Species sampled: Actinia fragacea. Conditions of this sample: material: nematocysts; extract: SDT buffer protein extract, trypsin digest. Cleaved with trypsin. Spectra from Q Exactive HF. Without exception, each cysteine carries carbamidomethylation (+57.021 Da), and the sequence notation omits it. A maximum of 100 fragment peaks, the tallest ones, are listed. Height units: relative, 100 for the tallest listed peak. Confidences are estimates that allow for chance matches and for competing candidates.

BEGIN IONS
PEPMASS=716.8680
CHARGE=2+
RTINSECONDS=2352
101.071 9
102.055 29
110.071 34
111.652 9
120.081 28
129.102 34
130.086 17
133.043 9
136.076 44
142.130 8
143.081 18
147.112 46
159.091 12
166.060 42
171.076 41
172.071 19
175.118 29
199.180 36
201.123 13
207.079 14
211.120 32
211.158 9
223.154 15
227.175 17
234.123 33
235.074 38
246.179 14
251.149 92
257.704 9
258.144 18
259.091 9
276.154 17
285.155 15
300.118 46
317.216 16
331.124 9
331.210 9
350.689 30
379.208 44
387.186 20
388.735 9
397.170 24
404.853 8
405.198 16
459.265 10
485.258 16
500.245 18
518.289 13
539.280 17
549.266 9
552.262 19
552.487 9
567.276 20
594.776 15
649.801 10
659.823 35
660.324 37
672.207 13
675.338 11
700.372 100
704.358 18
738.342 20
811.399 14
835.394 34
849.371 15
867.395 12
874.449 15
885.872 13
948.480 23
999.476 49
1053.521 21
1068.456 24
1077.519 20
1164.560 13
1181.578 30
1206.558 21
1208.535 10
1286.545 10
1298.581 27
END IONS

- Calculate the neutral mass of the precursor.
  The value is 1431.721 Da, the product of (m/z − 1.00728) and 2.

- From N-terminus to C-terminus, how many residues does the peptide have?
  Its length is 12 residues.

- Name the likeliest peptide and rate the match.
  LLEEIMGEKENK (high, 90%); or LLEEIMGEKNEK (very low, 5%)
Two adjacent residues could be the other way round.

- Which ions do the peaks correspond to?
  147.112 y1, 518.289 y4, 704.358 y6, 835.394 y7, 948.480 y8, 1077.519 y9, 1206.558 y10, 660.324 y11^2, 227.175 b2, 485.258 b4, 129.102 y1-H2O, 130.086 y1-NH3, 594.776 y10-H2O^2, 199.180 a2, 102.055 E immonium

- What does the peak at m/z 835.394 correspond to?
  It is y7 at m/z 835.394: the last 7 residues (MGEKENK), charge 1+.

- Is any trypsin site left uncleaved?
  Cleavage was missed after K9, for a total of 1.

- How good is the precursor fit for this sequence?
  The mass error is -4.5 ppm, as the calculated m/z is 716.8712.